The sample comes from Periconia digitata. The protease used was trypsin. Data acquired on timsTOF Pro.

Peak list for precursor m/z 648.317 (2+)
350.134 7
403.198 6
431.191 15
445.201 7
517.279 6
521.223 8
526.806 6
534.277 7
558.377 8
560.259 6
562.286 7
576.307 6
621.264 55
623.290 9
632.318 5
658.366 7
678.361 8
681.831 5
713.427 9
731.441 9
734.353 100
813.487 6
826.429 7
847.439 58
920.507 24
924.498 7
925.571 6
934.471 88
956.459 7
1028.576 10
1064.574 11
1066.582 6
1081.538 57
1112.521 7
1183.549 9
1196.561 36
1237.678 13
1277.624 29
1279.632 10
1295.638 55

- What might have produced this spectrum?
  * VDFSLLTEDEK, 99%

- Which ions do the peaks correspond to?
  734.353: y6, 847.439: y7, 934.471: y8, 1081.538: y9, 1196.561: y10, 562.286: b5, 431.191: b4-H2O, 1295.638: p, 350.134: internal-DFS

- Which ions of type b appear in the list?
  b5.